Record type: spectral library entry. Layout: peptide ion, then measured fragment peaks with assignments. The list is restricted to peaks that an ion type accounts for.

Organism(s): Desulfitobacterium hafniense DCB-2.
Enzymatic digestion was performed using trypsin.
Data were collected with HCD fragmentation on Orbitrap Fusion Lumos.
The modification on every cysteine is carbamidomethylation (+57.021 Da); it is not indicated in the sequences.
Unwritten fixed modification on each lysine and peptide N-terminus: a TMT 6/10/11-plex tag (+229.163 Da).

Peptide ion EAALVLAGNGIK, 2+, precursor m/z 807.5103
[
230.172:999 "tag ion"
331.221:126 "a1"
376.280:423 "y1"
430.254:204 "b2"
501.293:502 "b3"
614.377:605 "b4"
713.446:423 "b5"
717.454:144 "y5"
788.492:233 "y6"
826.533:176 "b6"
901.576:126 "y7"
1000.647:129 "y8"
]
Reliability: confident, 99%

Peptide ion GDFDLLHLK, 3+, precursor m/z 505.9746
[
110.072:546 "imm. H"
120.082:213 "imm. F"
230.172:824 "tag ion"
313.716:161 "y3++"
376.279:516 "y1"
402.222:101 "b2"
489.365:556 "y2"
549.289:76 "b3"
626.424:154 "y3"
664.320:999 "b4"
749.410:95 "a5"
777.405:345 "b5"
862.495:62 "a6"
890.489:230 "b6"
]
Reliability: confident, 99%

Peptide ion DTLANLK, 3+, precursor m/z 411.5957
[
186.089:29 "internal AN"
230.172:341 "tag ion"
345.200:379 "b1"
359.253:19 "y1-NH3"
376.279:971 "y1"
418.254:330 "a2"
428.238:71 "b2-H2O"
446.249:999 "b2"
471.354:21 "y2-H2O"
489.364:223 "y2"
531.339:245 "a3"
541.323:34 "b3-H2O"
559.334:528 "b3"
586.381:279 "y3-NH3"
602.376:60 "a4"
603.408:131 "y3"
630.372:277 "b4"
657.419:150 "y4-NH3"
674.448:31 "y4"
716.422:48 "a5"
744.415:117 "b5"
]
Reliability: confident, 98%

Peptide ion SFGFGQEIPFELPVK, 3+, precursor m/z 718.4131
[
101.072:19 "imm. Q"
102.056:45 "imm. E"
120.082:143 "imm. F"
169.135:46 "internal PV-CO"
186.089:67 "internal GQ"
197.130:42 "internal PV"
211.145:17 "internal IP"
215.141:19 "internal EI-CO"
217.135:377 "internal PF-CO"
230.172:205 "tag ion"
240.100:12 "internal QE-H2O"
243.135:18 "internal EI"
245.130:304 "internal PF"
249.125:12 "internal FE-CO"
258.111:26 "internal QE"
277.120:66 "internal FE"
286.705:44 "y3++"
289.210:27 "a1"
315.132:25 "internal GQE"
317.205:83 "b1"
356.163:17 "internal PFE-H2O"
359.251:12 "y1-NH3"
374.174:330 "internal PFE"
376.279:393 "y1"
390.205:20 "internal FEL"
436.279:34 "a2"
464.274:72 "b2"
475.348:148 "y2"
487.259:60 "internal EIPF"
493.302:15 "a3"
521.296:258 "b3"
554.389:16 "y3-H2O"
572.401:999 "y3"
584.311:12 "internal PFELP"
640.370:97 "a4"
668.365:303 "b4"
685.486:189 "y4"
725.387:189 "b5"
796.516:19 "y5-H2O"
814.528:84 "y5"
825.451:119 "a6"
853.446:363 "b6"
954.494:197 "a7"
961.596:39 "y6"
964.478:21 "b7-H2O"
965.464:14 "b7-NH3"
982.489:719 "b7"
1058.650:187 "y7"
1067.578:67 "a8"
1095.573:149 "b8"
1096.576:157 "b8 iso1"
]
Reliability: confident, 99%

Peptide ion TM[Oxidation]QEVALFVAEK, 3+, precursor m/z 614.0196
[
102.056:37 "imm. E"
120.082:471 "imm. F"
143.119:26 "internal VA-CO"
157.135:18 "internal AL-CO"
171.114:34 "internal VA"
185.130:18 "internal AL"
201.089:16 "internal AE"
219.151:123 "internal FV-CO"
230.172:248 "tag ion"
233.167:52 "internal LF-CO"
247.146:42 "internal FV"
258.111:26 "internal QE"
261.162:40 "internal LF"
318.184:12 "internal FVA"
331.221:45 "b1"
376.279:436 "y1"
414.259:20 "b2-CH4SO"
478.258:135 "b2"
487.313:58 "y2-H2O"
505.323:494 "y2"
542.319:33 "b3-CH4SO"
558.350:31 "y3-H2O"
576.361:999 "y3"
578.322:14 "a3"
606.318:172 "b3"
657.420:15 "y4-H2O"
671.363:145 "b4-CH4SO"
675.430:406 "y4"
707.366:42 "a4"
735.361:560 "b4"
770.432:142 "b5-CH4SO"
806.436:44 "a5"
822.500:222 "y5"
834.431:345 "b5"
841.470:282 "b6-CH4SO"
877.473:41 "a6"
887.456:13 "b6-H2O"
905.468:888 "b6"
935.585:40 "y6"
954.555:140 "b7-CH4SO"
990.558:37 "a7"
1006.622:27 "y7"
1018.553:404 "b7"
1101.624:27 "b8-CH4SO"
1102.627:28 "b8-CH4SO iso1"
1137.628:12 "a8"
1165.623:61 "b8"
1166.626:62 "b8 iso1"
]
Reliability: confident, 99%

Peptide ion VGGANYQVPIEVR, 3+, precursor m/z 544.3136
[
101.072:42 "imm. Q"
136.077:611 "imm. Y"
158.094:48 "y1-NH3"
175.121:155 "y1"
183.151:140 "internal PI-CO"
201.125:16 "internal EV-CO"
211.146:71 "internal PI"
229.120:11 "internal EV"
230.172:59 "tag ion"
243.136:16 "internal IE"
250.121:21 "internal NY-CO"
257.163:39 "y2-NH3"
274.190:274 "y2"
278.116:20 "internal NY"
292.132:56 "internal YQ"
301.247:33 "a1"
307.190:100 "y5++"
329.242:67 "b1"
340.190:121 "internal PIE"
385.223:11 "y3-H2O"
386.207:21 "y3-NH3"
386.264:43 "b2"
403.234:104 "y3"
415.291:12 "a3"
439.259:38 "internal VPIE"
443.286:246 "b3"
486.329:92 "a4"
514.324:318 "b4"
516.319:110 "y4"
595.362:19 "y5-H2O"
596.346:59 "y5-NH3"
600.373:114 "a5"
613.372:915 "y5"
628.368:999 "b5"
712.442:199 "y6"
763.438:122 "a6"
791.433:204 "b6"
822.491:13 "y7-H2O"
823.476:37 "y7-NH3"
840.501:73 "y7"
891.497:69 "a7"
902.466:28 "b7-NH3"
919.492:192 "b7"
1003.565:10 "y8"
1018.561:15 "b8"
]
Reliability: confident, 99%